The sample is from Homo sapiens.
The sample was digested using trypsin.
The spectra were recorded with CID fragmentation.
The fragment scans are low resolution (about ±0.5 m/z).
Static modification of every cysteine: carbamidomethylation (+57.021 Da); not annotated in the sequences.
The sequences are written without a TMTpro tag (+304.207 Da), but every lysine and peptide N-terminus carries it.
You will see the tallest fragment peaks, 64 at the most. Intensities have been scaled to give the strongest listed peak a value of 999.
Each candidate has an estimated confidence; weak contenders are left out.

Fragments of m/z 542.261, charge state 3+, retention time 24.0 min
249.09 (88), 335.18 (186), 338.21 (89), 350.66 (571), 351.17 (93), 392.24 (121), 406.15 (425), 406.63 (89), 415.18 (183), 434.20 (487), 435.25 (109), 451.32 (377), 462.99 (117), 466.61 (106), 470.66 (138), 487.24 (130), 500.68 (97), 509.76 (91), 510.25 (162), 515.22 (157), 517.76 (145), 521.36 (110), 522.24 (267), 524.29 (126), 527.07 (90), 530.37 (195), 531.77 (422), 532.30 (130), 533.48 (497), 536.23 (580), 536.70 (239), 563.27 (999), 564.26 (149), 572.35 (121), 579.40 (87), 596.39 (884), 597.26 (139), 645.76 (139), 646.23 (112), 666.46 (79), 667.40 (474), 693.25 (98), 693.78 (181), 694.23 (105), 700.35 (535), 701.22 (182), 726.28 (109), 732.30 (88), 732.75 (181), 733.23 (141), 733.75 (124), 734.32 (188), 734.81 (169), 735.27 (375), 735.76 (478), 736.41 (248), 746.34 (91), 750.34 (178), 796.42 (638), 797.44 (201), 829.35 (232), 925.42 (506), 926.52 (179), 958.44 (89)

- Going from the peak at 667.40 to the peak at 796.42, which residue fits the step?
  Subtraction gives 129.02, which matches the residue mass of glutamate (E) (129.04).

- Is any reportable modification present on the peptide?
  No reportable modification.

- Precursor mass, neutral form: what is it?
  A neutral mass of 1623.761 Da follows from (m/z − 1.00728) × 3.

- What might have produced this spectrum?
  SFGAEEHEVCR, firm, 99%

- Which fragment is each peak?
  335.18  y2
350.66  y5++
392.24  b1
415.18  y6++
434.20  y3
435.25  y3 isotope
515.22  y8++
531.77  b7++
536.23  precursor-H2O+++
563.27  y4
564.26  y4 isotope
596.39  b3 or b8++
645.76  b9++
667.40  b4
700.35  y5
701.22  y5 isotope
796.42  b5
797.44  b5 isotope
829.35  y6
925.42  b6
926.52  b6 isotope
958.44  y7

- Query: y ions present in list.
  y2, y3, y4, y5, y6, y7 and y8.